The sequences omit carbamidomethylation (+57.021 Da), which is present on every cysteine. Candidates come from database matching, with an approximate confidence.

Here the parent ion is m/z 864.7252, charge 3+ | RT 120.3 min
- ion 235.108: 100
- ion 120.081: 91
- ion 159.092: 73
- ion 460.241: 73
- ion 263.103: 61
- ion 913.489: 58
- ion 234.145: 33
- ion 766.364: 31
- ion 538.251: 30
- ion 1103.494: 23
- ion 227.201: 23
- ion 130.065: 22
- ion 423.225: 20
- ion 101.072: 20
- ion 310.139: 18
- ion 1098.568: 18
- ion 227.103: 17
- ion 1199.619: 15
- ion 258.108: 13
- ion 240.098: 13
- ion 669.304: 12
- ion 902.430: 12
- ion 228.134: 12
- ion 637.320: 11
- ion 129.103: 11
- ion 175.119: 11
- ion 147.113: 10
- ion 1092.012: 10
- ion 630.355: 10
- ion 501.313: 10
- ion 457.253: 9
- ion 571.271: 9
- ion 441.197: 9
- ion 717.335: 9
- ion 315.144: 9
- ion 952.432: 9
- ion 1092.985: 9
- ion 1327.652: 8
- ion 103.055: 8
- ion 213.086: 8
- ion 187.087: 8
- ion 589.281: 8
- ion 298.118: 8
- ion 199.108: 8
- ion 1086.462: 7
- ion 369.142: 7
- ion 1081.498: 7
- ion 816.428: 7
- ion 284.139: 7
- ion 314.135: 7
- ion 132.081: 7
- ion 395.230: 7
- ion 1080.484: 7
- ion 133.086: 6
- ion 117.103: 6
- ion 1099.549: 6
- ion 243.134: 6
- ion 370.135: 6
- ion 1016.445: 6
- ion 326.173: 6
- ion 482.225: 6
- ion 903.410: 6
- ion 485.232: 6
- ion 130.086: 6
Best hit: DFFPPDIDVEWQSNGQQEPESK
Estimated confidence: strong, 90%
Lower-ranked matches: nothing close
Elemental formula: C115H162N28O41 | Calculated monoisotopic mass: 2591.1452 Da | Error: +3.3 ppm | Bonds covered: 9 of 21
Annotated peaks: 147.113: y1, 234.145: y2, 460.241: y4, 589.281: y5, 717.335: y6, 902.430: y8, 1103.494: y10, 1092.012: y19++, 263.103: b2, 129.103: y1-H2O, 130.086: y1-NH3, 571.271: y5-H2O, 1086.462: y10-NH3, 235.108: a2, 199.108: internal EP-CO, 213.086: internal PD, 227.103: internal EP, 240.098: internal QE-H2O, 258.108: internal QE, 310.139: internal PPD, 314.135: internal PES, 315.144: internal WQ, 326.173: internal PDI, 423.225: internal PPDI, 441.197: internal PDID, 538.251: internal PPDID, 637.320: internal PPDIDV, 101.072: Q immonium, 120.081: F immonium, 159.092: W immonium
Likely also present: VQQELEPEAGWQTGQPWEAALAR, charge 3, m/z 865.43; its peaks: 175.119: y1, 228.134: b2, 485.232: b4, 501.313: y5, 630.355: y6, 913.489: y8, 1098.568: y10, 1199.619: y11

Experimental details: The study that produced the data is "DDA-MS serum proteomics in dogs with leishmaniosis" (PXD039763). Species: Canis lupus familiaris. Sample details: material: serum; extract: SCX elution 100 mM NH4HCO3. Proteins were subjected to digestion with trypsin. The spectra were recorded on Q Exactive.